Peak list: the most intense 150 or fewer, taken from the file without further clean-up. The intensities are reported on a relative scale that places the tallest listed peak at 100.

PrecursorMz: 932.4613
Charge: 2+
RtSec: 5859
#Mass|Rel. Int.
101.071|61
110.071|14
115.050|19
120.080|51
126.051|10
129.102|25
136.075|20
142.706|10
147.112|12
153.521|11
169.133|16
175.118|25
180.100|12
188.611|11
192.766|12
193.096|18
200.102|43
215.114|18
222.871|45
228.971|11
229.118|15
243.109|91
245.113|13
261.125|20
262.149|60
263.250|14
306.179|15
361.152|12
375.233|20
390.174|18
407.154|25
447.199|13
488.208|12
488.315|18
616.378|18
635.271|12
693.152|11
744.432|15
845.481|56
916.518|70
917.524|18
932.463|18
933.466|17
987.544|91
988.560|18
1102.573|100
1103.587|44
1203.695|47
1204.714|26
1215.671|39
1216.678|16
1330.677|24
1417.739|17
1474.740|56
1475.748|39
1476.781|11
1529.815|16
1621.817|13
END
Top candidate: (carb)-AQFGSDLDAATQQLLSR (firm, 99%)
Chemical formula: C78H126N24O29 | Source protein: ATP synthase F(1) complex subunit alpha, mitochondrial (ATP5F1A, P25705) | Position in protein: 447-463
Explained peaks: 175.118: y1+ +R, 262.149: y2+ +S, 375.233: y3+ +L, 488.315: y4+ +L, 616.378: y5+ +Q, 744.432: y6+ +Q, 845.481: y7+ +T, 916.518: y8+ +A, 987.544: y9+ +A, 1102.573: y10+ +D, 1215.671: y11+ +L, 1330.677: y12+ +D, 1417.739: y13+ +S, 1474.740: y14+ +G, 1621.817: y15+ +F, 115.050: b1+ +(carb)-A, 243.109: b2+ +Q, 390.174: b3+ +F, 447.199: b4+ +G, 215.114: a2+, 932.463: precursor++, 229.118: int(DL), 407.154: int(FGSD), 101.071: Imm-Q, 120.080: Imm-F, 917.524: y8+ M+1, 1216.678: y11+ M+1, 1475.748: y14+ M+1

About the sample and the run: Sample organism: Homo sapiens. Fragmentation was carried out by HCD.